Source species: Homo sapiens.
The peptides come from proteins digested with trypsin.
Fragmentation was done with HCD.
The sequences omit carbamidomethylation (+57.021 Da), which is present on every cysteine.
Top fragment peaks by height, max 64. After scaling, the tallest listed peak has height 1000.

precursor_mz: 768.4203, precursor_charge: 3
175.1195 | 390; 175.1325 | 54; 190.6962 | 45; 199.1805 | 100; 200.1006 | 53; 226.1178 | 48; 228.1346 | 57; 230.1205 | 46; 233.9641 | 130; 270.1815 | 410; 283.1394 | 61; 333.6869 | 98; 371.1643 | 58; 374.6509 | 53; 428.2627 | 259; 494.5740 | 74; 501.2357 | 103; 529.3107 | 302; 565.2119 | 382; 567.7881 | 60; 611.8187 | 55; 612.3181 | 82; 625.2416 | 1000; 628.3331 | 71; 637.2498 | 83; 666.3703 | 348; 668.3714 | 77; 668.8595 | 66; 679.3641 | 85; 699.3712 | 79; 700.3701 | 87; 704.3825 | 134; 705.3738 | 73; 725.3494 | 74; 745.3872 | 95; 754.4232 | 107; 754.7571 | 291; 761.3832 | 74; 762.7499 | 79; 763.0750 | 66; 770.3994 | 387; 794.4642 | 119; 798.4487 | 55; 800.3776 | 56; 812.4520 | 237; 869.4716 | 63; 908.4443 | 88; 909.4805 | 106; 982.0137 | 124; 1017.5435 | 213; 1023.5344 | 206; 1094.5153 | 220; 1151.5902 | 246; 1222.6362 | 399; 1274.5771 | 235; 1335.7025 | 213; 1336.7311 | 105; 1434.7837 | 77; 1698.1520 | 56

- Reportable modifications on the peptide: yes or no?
  Yes. Mods: carbamylation on the N-terminus.

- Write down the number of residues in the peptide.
  The peptide has 21 residues.

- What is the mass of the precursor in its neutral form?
  2302.239 Da; that is (m/z − 1.00728) times 3.

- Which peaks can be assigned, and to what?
  y1 +R = 175.1195; y4 +GPV = 428.2627; y5 +T = 529.3107; y6 +H = 666.3703; y6^2 = 333.6869; y7 +K = 794.4642; y8 +D = 909.4805; y9 +N = 1023.5344; y10 +Q = 1151.5902; y11 +A = 1222.6362; y11^2 = 611.8187; y12 +I = 1335.7025; y13 +V = 1434.7837; y18^2 = 982.0137; y19^2 +A = 1017.5435; b2 +(+43.01)-II = 270.1815; b7 = 770.3994; b8 +V = 869.4716; y10-NH3^2 = 567.7881; p-NH3^3 = 762.7499; y11^2 iso1 = 612.3181

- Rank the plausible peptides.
  (+43.01)-IIAGDKEVVIAQNDKHTGPVR 99%

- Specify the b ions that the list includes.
  b2, b7 and b8.

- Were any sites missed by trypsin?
  2 left uncut: after K6 and K15.

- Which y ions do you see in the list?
  y1, y4, y5, y6, y7, y8, y9, y10, y11, y12, y13, y18 and y19.

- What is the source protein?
  Protein transport protein Sec31A (SEC31A, O94979), residues 106 to 126.